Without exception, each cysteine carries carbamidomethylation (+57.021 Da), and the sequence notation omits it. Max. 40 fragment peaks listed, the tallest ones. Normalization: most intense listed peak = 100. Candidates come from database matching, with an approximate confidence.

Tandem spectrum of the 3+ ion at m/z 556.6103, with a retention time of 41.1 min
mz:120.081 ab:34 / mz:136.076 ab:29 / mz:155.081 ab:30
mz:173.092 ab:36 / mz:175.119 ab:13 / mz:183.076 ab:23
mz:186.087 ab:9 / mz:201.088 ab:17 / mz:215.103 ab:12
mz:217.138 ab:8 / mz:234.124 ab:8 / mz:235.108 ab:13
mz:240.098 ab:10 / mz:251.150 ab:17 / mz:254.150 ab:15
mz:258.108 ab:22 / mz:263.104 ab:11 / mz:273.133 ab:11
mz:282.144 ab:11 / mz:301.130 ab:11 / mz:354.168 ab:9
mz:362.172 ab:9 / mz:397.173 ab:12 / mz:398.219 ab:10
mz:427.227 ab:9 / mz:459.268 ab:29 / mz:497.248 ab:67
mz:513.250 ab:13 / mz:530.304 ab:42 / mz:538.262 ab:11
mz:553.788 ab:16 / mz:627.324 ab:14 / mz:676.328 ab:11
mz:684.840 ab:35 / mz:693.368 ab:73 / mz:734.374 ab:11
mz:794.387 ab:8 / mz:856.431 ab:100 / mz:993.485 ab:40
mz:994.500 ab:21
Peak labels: y1 at 175.119, y4 at 459.268, y5 at 530.304, y6 at 693.368, y7 at 856.431, y8 at 993.485, y8++ at 497.248, y9++ at 553.788, y10++ at 627.324, y11++ at 684.840, y12++ at 734.374, b2 at 201.088, b2-H2O at 183.076, b3-H2O at 282.144, b4-H2O at 397.173, b7-H2O at 794.387, a2 at 173.092, int GQ at 186.087, int VD at 215.103, int YA at 235.108, int LH at 251.150, int DF at 263.104, int HY-CO at 273.133, int HY at 301.130, int VDF at 362.172, int FLH at 398.219, Imm-F at 120.081, Imm-Y at 136.076
Proposed sequence: EAVDFLHYYAGQVR (confidence 99%)
Calculated monoisotopic mass: 1666.8104 Da | Precursor error: -0.8 ppm | Matched intensity: 81% | Cleavages seen: 10 of 13 | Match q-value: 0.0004 | From protein: Bifunctional protein PutA (putA, P09546)

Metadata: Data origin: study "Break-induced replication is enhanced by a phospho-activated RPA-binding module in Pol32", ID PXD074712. Species listed for the study: Escherichia coli and Saccharomyces cerevisiae. Experimental condition: material: recombinant Trx-Pol32 RBM (aa 248-264) fusion protein expressed in E. coli; treatment: in vitro kinase reaction with TAP-tagged Cka2. Cleaved with trypsin. The spectra come from Orbitrap Exploris 480, and fragmentation was by HCD.